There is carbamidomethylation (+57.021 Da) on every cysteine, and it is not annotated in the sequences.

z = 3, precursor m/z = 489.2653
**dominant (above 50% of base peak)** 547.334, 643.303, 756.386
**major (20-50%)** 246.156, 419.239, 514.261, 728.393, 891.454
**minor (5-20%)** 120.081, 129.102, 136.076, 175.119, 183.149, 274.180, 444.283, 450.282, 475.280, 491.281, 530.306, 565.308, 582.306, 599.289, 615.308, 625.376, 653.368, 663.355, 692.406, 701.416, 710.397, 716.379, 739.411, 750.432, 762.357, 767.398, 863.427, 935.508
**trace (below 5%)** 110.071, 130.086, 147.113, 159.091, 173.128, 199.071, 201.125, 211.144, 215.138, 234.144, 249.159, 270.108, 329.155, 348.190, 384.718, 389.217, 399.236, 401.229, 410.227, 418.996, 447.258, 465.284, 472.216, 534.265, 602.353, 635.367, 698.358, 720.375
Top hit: RLEDELYPFRK
Assignment confidence: 0.99
Modified residues: none
Chemical formula: C67H104N18O19
Matched intensity: 54%
Bonds covered: 7 of 10
Observed mass: 1464.774 Da
Order not fixed by the main ion series: R1-E3, F9-R10
Peak annotations:
- 643.303: b5
- 547.334: y4
- 756.386: b6
- 514.261: b4
- 728.393: a6
- 710.397: y5
- 136.076: imm(Y)
- 615.308: a5
- 129.102: y1-18
- 530.306: y4-17
- 120.081: imm(F)
- 450.282: y3
- 147.113: y1
- 401.229: internal PFR
- 399.236: b3
- 130.086: y1-17

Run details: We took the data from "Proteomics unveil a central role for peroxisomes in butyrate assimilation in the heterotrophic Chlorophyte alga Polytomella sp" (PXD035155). The sample comes from Polytomella sp. SAG 198.80. Sample details: strain: SAG 198.80; material: cells; medium: HBP medium with butyrate (1 gC/L); time: exponential growth phase. The proteins underwent trypsin digestion. Tandem mass spectra were obtained on Q Exactive HF.